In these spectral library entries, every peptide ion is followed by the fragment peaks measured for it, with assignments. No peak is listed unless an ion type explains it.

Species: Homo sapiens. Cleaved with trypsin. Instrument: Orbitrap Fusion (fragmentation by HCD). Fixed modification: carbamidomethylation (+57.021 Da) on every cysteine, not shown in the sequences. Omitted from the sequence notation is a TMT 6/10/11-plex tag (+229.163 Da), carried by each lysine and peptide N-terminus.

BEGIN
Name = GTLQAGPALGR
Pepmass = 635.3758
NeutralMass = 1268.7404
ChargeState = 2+
# ProductMz,rel_int %,Ion
158.092,15,y1-NH3+
175.119,43,y1+
215.113,8,y2-NH3+
226.117,8,internal AGP
230.170,100,tag ion
232.139,8,y2+
287.191,10,b1+
328.198,6,y3-NH3+
360.244,9,a2+
388.240,16,b2+
473.329,7,a3+
501.323,16,b3+
513.314,7,y5+
570.330,13,y6+
601.386,7,a4+
626.367,6,p-H2O++
626.870,8,p-H2O++ isotope
629.380,26,b4+
641.372,13,y7+
700.416,15,b5+
757.438,41,b6+
769.430,9,y8+
882.521,10,y9+
897.539,8,a8+
925.527,14,b8+
983.556,6,y10+
END
Confidence in the match: 99%

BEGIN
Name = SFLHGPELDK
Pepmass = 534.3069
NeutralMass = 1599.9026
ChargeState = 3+
# ProductMz,rel_int %,Ion
120.080,4,immonium F
155.081,23,internal GP
167.093,3,internal HG-CO
195.087,8,internal HG
199.107,12,internal PE-CO
227.102,17,internal PE
230.169,38,tag ion
284.123,13,internal GPE
317.200,17,b1+
357.712,20,b4++
376.275,48,y1+
377.212,3,b5-H2O++
386.219,13,b5++
436.276,14,a2+
464.269,68,b2+
491.302,44,y2+
499.267,4,b7++
512.782,4,y7++
549.359,31,a3+
577.353,100,b3+
604.387,36,y3+
686.418,9,a4+
714.411,14,b4+
733.423,22,y4+
771.434,7,b5+
830.486,13,y5+
887.492,21,y6+
END
Confidence in the match: 99%

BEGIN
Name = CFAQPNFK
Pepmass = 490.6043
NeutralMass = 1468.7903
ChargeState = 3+
# ProductMz,rel_int %,Ion
120.081,80,immonium F
184.107,7,internal PN-CO
212.103,17,internal PN
226.118,5,internal QP
230.170,93,tag ion
359.206,5,y4-NH3++
362.205,13,a1+
367.727,5,y4++
376.275,100,y1+
390.200,65,b1+
506.318,7,y2-NH3+
509.279,21,a2+
523.343,40,y2+
537.269,69,b2+
580.309,15,a3+
608.305,48,b3+
620.359,17,y3-NH3+
637.390,27,y3+
734.440,23,y4+
736.362,20,b4+
END
Confidence in the match: 99%

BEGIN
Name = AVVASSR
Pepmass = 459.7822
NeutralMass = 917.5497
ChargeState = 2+
# ProductMz,rel_int %,Ion
158.092,27,y1-NH3+
175.119,55,y1+
230.170,100,tag ion
245.125,15,y2-NH3+
262.150,7,y2+
273.212,13,a1+
301.207,19,b1+
332.157,7,y3-NH3+
372.279,6,a2+
400.276,31,b2+
403.195,5,y4-NH3+
420.217,5,y4+
450.777,18,p-H2O++
499.343,34,b3+
519.284,13,y5+
570.380,33,b4+
618.353,13,y6+
639.405,6,b5-H2O+
657.410,16,b5+
726.438,4,b6-H2O+
END
Confidence in the match: 99%